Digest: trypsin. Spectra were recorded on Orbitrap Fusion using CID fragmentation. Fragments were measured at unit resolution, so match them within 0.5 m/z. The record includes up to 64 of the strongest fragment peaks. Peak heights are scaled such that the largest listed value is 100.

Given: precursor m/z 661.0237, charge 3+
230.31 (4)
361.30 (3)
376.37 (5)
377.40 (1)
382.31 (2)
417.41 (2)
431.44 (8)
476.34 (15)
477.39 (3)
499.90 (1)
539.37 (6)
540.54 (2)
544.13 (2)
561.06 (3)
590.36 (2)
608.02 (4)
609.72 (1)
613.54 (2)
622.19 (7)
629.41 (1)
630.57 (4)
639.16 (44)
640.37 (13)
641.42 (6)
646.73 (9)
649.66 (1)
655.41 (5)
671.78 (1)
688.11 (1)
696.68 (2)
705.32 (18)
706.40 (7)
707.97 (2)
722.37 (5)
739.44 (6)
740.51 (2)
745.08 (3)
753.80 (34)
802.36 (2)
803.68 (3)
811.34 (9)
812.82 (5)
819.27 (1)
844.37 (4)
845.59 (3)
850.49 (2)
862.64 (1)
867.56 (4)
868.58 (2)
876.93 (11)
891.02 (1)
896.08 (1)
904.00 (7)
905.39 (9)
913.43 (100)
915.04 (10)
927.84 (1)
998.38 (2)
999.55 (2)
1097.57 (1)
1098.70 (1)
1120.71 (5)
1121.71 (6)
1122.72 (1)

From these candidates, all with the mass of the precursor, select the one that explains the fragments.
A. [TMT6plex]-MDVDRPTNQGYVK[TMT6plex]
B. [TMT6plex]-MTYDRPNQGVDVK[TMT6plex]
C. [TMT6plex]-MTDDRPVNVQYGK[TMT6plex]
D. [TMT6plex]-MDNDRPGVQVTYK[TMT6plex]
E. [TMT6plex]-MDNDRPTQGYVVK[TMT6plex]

Best fit: D
How many b and y ions does each candidate match? 7 for A, 10 for B, 5 for C, 20 for D and 13 for E.

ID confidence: 99%
Peak labels:
* 361.30 = b1
* 376.37 = y1
* 377.40 = y1 M+1
* 476.34 = b2
* 477.39 = b2 M+1
* 539.37 = y2
* 540.54 = y2 M+1
* 561.06 = y8++
* 639.16 = y9++
* 640.37 = y3
* 641.42 = y3 M+1
* 696.68 = y10++
* 705.32 = b4
* 706.40 = b4 M+1
* 739.44 = y4
* 740.51 = y4 M+1
* 753.80 = y11++
* 803.68 = b12++
* 811.34 = y12++
* 844.37 = b5-NH3
* 867.56 = y5
* 868.58 = y5 M+1
* 1120.71 = y8